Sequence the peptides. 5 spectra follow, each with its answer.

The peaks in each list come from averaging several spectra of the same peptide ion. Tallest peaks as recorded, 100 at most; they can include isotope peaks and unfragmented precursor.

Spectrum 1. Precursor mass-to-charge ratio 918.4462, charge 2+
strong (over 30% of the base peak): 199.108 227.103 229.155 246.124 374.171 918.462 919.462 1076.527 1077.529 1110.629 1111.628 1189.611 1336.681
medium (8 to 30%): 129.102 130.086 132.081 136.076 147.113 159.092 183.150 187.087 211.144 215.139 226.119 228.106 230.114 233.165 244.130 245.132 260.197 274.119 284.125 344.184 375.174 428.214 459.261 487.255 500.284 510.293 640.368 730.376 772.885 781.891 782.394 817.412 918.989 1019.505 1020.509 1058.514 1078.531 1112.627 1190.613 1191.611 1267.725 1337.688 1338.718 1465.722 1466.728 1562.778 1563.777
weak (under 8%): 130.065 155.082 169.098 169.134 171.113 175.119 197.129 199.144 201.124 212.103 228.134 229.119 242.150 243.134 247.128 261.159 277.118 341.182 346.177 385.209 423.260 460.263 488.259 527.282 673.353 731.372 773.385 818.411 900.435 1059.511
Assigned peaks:
* 129.102 = y1-H2O
* 130.086 = y1-NH3
* 136.076 = immonium Y
* 147.113 = y1
* 159.092 = immonium W
* 171.113 = internal IG
* 199.108 = internal PE-CO
* 227.103 = internal PE
* 228.106 = internal PE M+1
* 233.165 = internal FI-CO
* 246.124 = a2
* 247.128 = a2 M+1
* 260.197 = y2
* 261.159 = internal FI
* 274.119 = b2
* 277.118 = internal EF
* 374.171 = internal PEF
* 375.174 = internal PEF M+1
* 423.260 = y3
* 487.255 = internal PEFI
* 488.259 = internal PEFI M+1
* 510.293 = y4
* 673.353 = y5
* 730.376 = y6
* 731.372 = y6 M+1
* 772.885 = y14-H2O++
* 773.385 = y14-H2O++ M+1
* 781.891 = y14++
* 782.394 = y14++ M+1
* 1058.514 = y10-H2O
* 1059.511 = y10-H2O M+1
* 1076.527 = y10
* 1077.529 = y10 M+1
* 1078.531 = y10 M+2
* 1189.611 = y11
* 1190.613 = y11 M+1
* 1191.611 = y11 M+2
* 1336.681 = y12
* 1337.688 = y12 M+1
* 1465.722 = y13
* 1466.728 = y13 M+1
* 1562.778 = y14
* 1563.777 = y14 M+1
Possible peptides:
#1 SWPEFIGTTSGYSYIK (0.99)
Molecular formula: C87H122N18O26

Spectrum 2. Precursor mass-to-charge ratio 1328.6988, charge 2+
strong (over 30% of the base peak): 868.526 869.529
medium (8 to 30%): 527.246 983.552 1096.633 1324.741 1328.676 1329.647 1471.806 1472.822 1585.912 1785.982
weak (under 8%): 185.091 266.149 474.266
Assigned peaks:
* 185.091 = internal PS
* 474.266 = y4
* 527.246 = internal PSVNE
* 868.526 = y8
* 869.529 = y8 M+1
* 983.552 = y9
* 1096.633 = y10
* 1324.741 = y12
* 1471.806 = y13
* 1472.822 = y13 M+1
Possible peptides:
#1 TLPSVNEMAELFDIIDPIAIAEVR (0.90)
Molecular formula: C119H194N28O38S

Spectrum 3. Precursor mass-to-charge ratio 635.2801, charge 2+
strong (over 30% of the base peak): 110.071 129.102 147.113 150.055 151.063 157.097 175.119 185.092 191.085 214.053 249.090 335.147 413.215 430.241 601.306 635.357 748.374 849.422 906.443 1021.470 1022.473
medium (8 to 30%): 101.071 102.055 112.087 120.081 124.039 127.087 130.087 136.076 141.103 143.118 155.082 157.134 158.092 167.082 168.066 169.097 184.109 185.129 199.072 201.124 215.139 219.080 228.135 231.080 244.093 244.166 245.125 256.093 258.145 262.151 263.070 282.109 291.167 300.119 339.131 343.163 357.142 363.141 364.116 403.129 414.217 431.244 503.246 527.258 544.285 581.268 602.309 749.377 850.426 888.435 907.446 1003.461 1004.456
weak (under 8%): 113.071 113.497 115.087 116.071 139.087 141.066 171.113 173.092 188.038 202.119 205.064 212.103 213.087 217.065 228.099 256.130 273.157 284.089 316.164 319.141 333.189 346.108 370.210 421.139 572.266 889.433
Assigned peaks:
* 112.087 = immonium R-NH3
* 120.081 = immonium F
* 141.103 = internal PA-CO
* 158.092 = y1-NH3
* 169.097 = internal PA
* 175.119 = y1
* 184.109 = internal NP-CO
* 185.092 = b2-CH4SO
* 212.103 = internal NP
* 231.080 = b2-H2O
* 245.125 = y2-NH3
* 249.090 = b2
* 256.130 = internal PAS
* 262.151 = y2
* 263.070 = internal M[+15.9949]D
* 300.119 = b3-CH4SO
* 316.164 = y3-NH3
* 319.141 = internal FGN
* 333.189 = y3
* 346.108 = b3-H2O
* 357.142 = b4-CH4SO
* 364.116 = b3
* 403.129 = b4-H2O
* 413.215 = y4-NH3
* 414.217 = y4-NH3 M+1
* 421.139 = b4
* 430.241 = y4
* 431.244 = y4 M+1
* 527.258 = y5-NH3
* 544.285 = y5
* 601.306 = y6
* 602.309 = y6 M+1
* 748.374 = y7
* 749.377 = y7 M+1
* 849.422 = y8
* 850.426 = y8 M+1
* 888.435 = y9-H2O
* 889.433 = y9-H2O M+1
* 906.443 = y9
* 907.446 = y9 M+1
* 1003.461 = y10-H2O
* 1004.456 = y10-H2O M+1
* 1021.470 = y10
* 1022.473 = y10 M+1
Possible peptides:
#1 TM[+15.9949]DGTFGNPASR (0.99)
Molecular formula: C51H80N16O20S

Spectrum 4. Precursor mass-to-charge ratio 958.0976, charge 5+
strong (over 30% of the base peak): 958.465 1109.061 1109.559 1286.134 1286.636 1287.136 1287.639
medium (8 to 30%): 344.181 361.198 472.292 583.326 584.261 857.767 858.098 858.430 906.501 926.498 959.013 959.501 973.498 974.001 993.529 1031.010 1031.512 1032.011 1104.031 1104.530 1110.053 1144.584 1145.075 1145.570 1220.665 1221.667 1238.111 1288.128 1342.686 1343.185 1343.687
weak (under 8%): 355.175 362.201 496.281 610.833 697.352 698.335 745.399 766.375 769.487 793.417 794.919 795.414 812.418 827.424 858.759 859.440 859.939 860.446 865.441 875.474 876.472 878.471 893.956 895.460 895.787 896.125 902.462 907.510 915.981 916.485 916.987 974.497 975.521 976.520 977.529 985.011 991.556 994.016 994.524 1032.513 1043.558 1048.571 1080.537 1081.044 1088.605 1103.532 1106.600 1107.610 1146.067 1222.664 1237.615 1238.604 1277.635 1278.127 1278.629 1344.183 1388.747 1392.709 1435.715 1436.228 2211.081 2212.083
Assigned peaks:
* 355.175 = internal PWA
* 361.198 = y2
* 362.201 = y2 M+1
* 584.261 = internal PATGEQ
* 610.833 = b12++
* 745.399 = b15++
* 793.417 = b8
* 794.919 = y14++
* 795.414 = y14++ M+1
* 857.767 = y23+++
* 858.098 = y23+++ M+1
* 858.430 = y23+++ M+2
* 858.759 = y23+++ M+3
* 893.956 = b18-NH3++
* 895.460 = y24+++
* 895.787 = y24+++ M+1
* 896.125 = y24+++ M+2
* 902.462 = b18++
* 906.501 = b9
* 907.510 = b9 M+1
* 915.981 = y16++
* 916.485 = y16++ M+1
* 916.987 = y16++ M+2
* 973.498 = y17++
* 974.001 = y17++ M+1
* 974.497 = y17++ M+2
* 975.521 = b10-H2O
* 993.529 = b10
* 994.016 = b20-NH3++
* 994.524 = b20-NH3++ M+1
* 1031.010 = y18++
* 1031.512 = y18++ M+1
* 1032.011 = y18++ M+2
* 1032.513 = y18++ M+3
* 1043.558 = b21-NH3++
* 1080.537 = y19++
* 1081.044 = y19++ M+1
* 1088.605 = b11-H2O
* 1106.600 = b11
* 1107.610 = b11 M+1
* 1109.061 = y20++
* 1109.559 = y20++ M+1
* 1110.053 = y20++ M+2
* 1144.584 = y21++
* 1145.075 = y21++ M+1
* 1145.570 = y21++ M+2
* 1146.067 = y21++ M+3
* 1220.665 = b12
* 1221.667 = b12 M+1
* 1222.664 = b12 M+2
* 1237.615 = y22++
* 1238.111 = y22++ M+1
* 1238.604 = y22++ M+2
* 1277.635 = y23-NH3++
* 1278.127 = y23-NH3++ M+1
* 1278.629 = y23-NH3++ M+2
* 1286.134 = y23++
* 1286.636 = y23++ M+1
* 1287.136 = y23++ M+2
* 1287.639 = y23++ M+3
* 1342.686 = y24++
* 1343.185 = y24++ M+1
* 1343.687 = y24++ M+2
* 1344.183 = y24++ M+3
* 1388.747 = b14
* 1435.715 = y26++
* 1436.228 = y26++ M+1
Possible peptides:
#1 TITPATHAISINPATGEQLSVLPWAGVDDIENALQLAAAGFRDWR (0.90)
Molecular formula: C214H333N59O66

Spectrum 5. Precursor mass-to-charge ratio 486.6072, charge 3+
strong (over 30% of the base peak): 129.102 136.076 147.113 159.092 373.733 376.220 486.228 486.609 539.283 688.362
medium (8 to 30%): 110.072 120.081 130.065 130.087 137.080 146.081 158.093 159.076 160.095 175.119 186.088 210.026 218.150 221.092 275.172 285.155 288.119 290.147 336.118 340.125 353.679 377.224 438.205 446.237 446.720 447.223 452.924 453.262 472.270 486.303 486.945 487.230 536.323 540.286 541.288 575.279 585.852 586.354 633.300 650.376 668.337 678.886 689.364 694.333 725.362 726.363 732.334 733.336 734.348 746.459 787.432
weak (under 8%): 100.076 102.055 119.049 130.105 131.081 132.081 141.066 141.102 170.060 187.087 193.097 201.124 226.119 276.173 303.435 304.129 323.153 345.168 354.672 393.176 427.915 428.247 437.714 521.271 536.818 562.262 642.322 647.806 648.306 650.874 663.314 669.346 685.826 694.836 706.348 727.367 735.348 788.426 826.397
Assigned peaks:
* 102.055 = immonium E
* 131.081 = a2
* 141.066 = b2-H2O
* 158.093 = y1-NH3
* 159.076 = b2
* 175.119 = y1
* 288.119 = b3
* 290.147 = y2
* 452.924 = y12+++
* 453.262 = y12+++ M+1
* 472.270 = y8++
* 486.609 = parent+++
* 486.945 = parent+++ M+1
* 536.323 = y9++
* 536.818 = y9++ M+1
* 585.852 = y10++
* 586.354 = y10++ M+1
* 650.376 = y11++
* 650.874 = y11++ M+1
* 678.886 = y12++
Possible peptides:
#1 TGEVKGRLVLDDR (0.90)
Molecular formula: C61H108N20O21

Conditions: The sample comes from Escherichia coli. Dissociation method: HCD.